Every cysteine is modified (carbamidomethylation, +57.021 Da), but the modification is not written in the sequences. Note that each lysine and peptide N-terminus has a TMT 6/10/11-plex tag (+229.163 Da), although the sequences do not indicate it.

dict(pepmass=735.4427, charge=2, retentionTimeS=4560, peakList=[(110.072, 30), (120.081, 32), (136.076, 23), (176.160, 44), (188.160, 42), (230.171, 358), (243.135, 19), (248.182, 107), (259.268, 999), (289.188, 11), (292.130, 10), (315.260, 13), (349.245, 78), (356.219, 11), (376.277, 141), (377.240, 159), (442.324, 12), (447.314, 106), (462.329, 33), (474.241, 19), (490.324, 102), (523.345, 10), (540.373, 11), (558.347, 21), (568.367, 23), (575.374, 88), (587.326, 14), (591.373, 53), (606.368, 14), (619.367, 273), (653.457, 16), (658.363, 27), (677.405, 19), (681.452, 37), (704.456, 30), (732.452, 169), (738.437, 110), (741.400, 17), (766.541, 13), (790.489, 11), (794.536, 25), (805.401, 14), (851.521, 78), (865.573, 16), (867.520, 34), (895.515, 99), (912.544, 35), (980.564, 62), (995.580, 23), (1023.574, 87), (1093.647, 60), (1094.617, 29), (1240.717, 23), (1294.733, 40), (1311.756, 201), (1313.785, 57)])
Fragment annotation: immonium F = 120.081, immonium Y = 136.076, cleaved tag = 230.171, int(LE) = 243.135, int(YQ) = 292.130, a1 = 349.245, int(LEL) = 356.219, y1 = 376.277, b1 = 377.240, y2 = 447.314, a2 = 462.329, b2 = 490.324, y3-NH3 = 558.347, y3 = 575.374, a3 = 591.373, b3 = 619.367, a4 = 704.456, b4 = 732.452, y4 = 738.437, y5 = 851.521, a5 = 867.520, b5 = 895.515, y6 = 980.564, a6 = 995.580, b6 = 1023.574, y7 = 1093.647, b7 = 1094.617
Suggested sequence: FLELYQAK [0.99]
Mods: only the fixed ones
Monoisotopic mass: 1468.8695 Da
Mass error: +0.9 ppm
Intensity explained: 55%
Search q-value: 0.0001
From protein: Benzaldehyde dehydrogenase YfmT (yfmT, O06478)
Position in protein: 303-310
Measured neutral mass: 1468.871 Da

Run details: The sample was sourced from Bacillus subtilis PY79. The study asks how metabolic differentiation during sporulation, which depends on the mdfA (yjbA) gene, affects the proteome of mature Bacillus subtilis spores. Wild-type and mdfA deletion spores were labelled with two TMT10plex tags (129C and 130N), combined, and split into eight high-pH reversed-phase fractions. Recorded for this sample: strain: PY79; material: mature spores; extract: high pH reversed-phase peptide fraction; fraction: 6. Digest: trypsin. MS used: Orbitrap Fusion.